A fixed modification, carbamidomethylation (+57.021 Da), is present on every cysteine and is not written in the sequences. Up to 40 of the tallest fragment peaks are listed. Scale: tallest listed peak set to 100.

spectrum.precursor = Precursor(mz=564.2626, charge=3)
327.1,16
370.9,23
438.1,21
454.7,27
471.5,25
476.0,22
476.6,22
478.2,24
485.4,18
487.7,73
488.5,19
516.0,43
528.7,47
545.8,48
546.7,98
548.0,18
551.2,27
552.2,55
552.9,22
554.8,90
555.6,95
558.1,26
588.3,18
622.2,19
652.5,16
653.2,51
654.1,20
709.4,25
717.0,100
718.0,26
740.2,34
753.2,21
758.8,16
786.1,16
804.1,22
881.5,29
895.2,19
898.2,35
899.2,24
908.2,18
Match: RGN[Deamidated]GESDSFSHELVR
ID confidence: moderate
Ions assigned:
- 327.1: y5^2
- 476.0: b9^2
- 487.7: y8^2
- 516.0: y4
- 558.1: precursor-H2O^3
- 588.3: b11^2
- 652.5: b12^2
- 653.2: y5
- 654.1: y5 iso1
- 709.4: b13^2
- 717.0: b7
- 718.0: b7 iso1
- 740.2: y6
- 758.8: b14^2 or y14-H2O^2
- 786.1: b8-H2O
- 804.1: b8

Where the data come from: Organism(s): Ceratopteris richardii. Sample conditions: run type: fraction series; material: frond extract; extract: native extract, size exclusion chromatography. The digest was prepared with trypsin. Instrument used: Orbitrap Fusion. Low-resolution MS/MS; allow 0.5 m/z on fragment masses.